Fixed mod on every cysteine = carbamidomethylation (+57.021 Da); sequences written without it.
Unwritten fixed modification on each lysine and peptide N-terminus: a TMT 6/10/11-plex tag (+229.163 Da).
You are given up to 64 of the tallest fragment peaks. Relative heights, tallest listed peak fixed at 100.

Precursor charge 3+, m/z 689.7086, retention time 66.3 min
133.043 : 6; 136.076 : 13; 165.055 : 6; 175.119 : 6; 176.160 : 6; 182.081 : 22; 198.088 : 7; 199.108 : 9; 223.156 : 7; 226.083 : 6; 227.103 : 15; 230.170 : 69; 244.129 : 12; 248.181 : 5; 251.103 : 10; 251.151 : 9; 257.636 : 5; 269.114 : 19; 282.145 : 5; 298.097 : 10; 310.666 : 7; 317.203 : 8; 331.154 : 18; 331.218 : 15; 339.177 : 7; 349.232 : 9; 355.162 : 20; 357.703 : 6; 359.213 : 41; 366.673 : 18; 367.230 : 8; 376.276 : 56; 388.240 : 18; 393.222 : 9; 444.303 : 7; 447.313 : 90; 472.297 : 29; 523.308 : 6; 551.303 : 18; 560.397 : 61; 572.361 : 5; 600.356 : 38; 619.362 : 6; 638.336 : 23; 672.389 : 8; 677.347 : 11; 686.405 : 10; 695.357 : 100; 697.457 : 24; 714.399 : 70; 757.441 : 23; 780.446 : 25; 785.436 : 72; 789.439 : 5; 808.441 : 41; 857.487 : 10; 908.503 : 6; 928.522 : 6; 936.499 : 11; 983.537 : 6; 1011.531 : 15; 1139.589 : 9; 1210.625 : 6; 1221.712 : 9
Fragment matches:
  376.276 y1+
  447.313 y2+
  560.397 y3+
  697.457 y4+
  349.232 y4++
  857.487 y5+
  928.522 y6+
  359.213 b1+
  472.297 b2+
  600.356 b3+
  714.399 b4+
  785.436 b5+
  1011.531 b7+
  1139.589 b8+
  1210.625 b9+
  331.218 a1+
  444.303 a2+
  572.361 a3+
  686.405 a4+
  757.441 a5+
  983.537 a7+
  199.108 internal-PE-CO
  223.156 internal-HL-CO
  227.103 internal-PE
  251.151 internal-HL
  298.097 internal-CH
  355.162 internal-PEQ
  133.043 imm C(cam)
  230.170 tag ion
ID: EIQNAPEQACHLAK
Probability correct: 99%
Not ruled out: none
Modified residues: only the fixed ones
Calculated monoisotopic mass: 2066.0985 Da
Precursor mass error: +2.7 ppm
Matched intensity: 60%
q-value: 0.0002
Source protein: 14-3-3 protein gamma (Ywhag, P61982)
Measured neutral mass: 2066.104 Da
Peptide ends: one end was not made by the enzyme

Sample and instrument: Taxonomy: Mus musculus. Experimental condition: material: spinal cord, Triton X-100 insoluble fraction; extract: 0.5% Triton X-100 insoluble fraction. Protein digestion was performed with trypsin. These spectra were measured on Orbitrap Fusion Lumos.